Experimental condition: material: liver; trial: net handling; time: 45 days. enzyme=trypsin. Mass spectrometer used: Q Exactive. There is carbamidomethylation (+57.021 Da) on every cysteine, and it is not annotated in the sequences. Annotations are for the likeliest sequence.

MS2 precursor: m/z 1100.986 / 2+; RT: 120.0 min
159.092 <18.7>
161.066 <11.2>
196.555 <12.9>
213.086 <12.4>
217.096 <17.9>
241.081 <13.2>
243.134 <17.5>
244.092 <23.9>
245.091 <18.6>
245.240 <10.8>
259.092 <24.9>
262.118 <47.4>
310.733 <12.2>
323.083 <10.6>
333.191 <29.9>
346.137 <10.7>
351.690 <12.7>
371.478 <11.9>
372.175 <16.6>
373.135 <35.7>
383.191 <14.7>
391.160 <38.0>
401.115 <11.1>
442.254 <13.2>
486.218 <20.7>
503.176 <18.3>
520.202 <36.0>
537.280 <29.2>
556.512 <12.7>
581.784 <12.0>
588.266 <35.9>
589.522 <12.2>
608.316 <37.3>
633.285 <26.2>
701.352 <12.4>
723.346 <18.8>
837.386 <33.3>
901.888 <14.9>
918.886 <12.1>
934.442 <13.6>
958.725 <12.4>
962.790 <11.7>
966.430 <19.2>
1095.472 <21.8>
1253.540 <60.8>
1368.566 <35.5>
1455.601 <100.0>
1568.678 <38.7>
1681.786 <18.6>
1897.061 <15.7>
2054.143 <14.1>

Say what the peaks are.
{"y2 +WK": 333.19, "y4 +GF": 537.28, "y5 +A": 608.32, "y6 +D": 723.35, "y7 +N": 837.39, "y8 +E": 966.43, "y9 +E": 1095.47, "y11 +GT": 1253.54, "y12 +D": 1368.57, "y13 +S": 1455.60, "y14 +L": 1568.68, "b2 +FN": 262.12, "b3 +E": 391.16, "b4 +E": 520.20, "b5 +L": 633.29, "b2-NH3": 245.09, "b4-NH3": 503.18, "internal-EE-H2O": 241.08, "internal-EL": 243.13, "internal-NE": 244.09, "internal-EE": 259.09, "internal-EEL": 372.18, "internal-NEE": 373.14, "internal-NEEL": 486.22, "immonium W": 159.09}

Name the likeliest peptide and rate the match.
FNEELLSDGTEENDAGFWK
Estimated probability: 0.99